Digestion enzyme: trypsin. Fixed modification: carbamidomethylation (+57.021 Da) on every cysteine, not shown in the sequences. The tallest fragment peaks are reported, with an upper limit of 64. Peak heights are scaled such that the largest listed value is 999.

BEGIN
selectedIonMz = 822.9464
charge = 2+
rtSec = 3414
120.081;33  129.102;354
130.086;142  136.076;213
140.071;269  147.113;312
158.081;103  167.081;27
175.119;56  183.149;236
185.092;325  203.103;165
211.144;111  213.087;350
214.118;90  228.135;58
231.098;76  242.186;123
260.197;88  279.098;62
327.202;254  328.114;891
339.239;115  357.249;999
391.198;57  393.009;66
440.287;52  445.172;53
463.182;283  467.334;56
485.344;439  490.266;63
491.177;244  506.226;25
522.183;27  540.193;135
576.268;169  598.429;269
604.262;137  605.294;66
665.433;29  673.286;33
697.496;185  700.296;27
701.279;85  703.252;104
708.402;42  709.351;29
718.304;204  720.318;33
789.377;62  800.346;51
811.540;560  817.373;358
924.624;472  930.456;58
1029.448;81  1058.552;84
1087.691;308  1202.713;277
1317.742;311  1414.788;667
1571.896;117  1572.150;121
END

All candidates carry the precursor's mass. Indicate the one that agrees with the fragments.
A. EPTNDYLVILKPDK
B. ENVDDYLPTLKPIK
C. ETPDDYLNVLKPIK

Candidate C, ETPDDYLNVLKPIK. Counting the matched b and y ions gives 2 for A, 5 for B and 13 for C.

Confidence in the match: confident, 99%
Ions assigned: 129.102 = y1-H2O | 130.086 = y1-NH3 | 136.076 = immonium Y | 147.113 = y1 | 183.149 = int(PI-CO) | 203.103 = a2 | 211.144 = int(PI) | 213.087 = b2-H2O | 214.118 = int(NV) | 228.135 = int(LN) | 231.098 = b2 | 242.186 = y2-H2O | 260.197 = y2 | 279.098 = int(DY) | 327.202 = int(LNV) | 328.114 = int(PDD) | 339.239 = y3-H2O | 357.249 = y3 | 391.198 = int(YLN) | 440.287 = int(LNVL) | 467.334 = y4-H2O | 485.344 = y4 | 490.266 = int(YLNV) | 491.177 = int(PDDY) | 506.226 = int(DYLN) | 540.193 = b5-H2O | 598.429 = y5 | 604.262 = int(PDDYL) | 697.496 = y6 | 703.252 = b6-H2O | 718.304 = int(PDDYLN) | 811.540 = y7 | 924.624 = y8 | 1029.448 = b9-H2O | 1087.691 = y9 | 1202.713 = y10 | 1317.742 = y11 | 1414.788 = y12